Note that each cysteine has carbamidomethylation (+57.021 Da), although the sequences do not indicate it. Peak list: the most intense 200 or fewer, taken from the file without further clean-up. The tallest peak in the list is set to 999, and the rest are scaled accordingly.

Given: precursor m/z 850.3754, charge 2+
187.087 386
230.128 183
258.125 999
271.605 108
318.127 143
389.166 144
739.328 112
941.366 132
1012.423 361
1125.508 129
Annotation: 739.328: y7, 1012.423: y10 +ASD, 1125.508: y11 +L, 258.125: b2 +AW, 389.166: b3 +M, 230.128: a2, 318.127: internal-WM
Likeliest peptide: AWMWLASDFSDGDAK
Estimated probability: 90%
Mods: none; Chemical formula: C77H106N18O24S; Calculated mass: 1698.7348 Da; Mass error: +0.8 ppm; Backbone bonds with an ion: 5 of 14; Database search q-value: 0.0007; Measured neutral mass: 1698.736 Da; Order taken from the database: A1-W2, A6-D8, F9-K15

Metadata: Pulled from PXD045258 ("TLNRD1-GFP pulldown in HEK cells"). The sample originates from Homo sapiens. Conditions of this sample: strain: HEK293T; material: cell lysate; genotype: transient expression of GFP; treatment: GFP bait (control); medium: DMEM with 10% fetal bovine serum; extract: GFP-Trap pulldown. The sample was digested using trypsin. Recorded with HCD fragmentation (instrument: Orbitrap Fusion Lumos).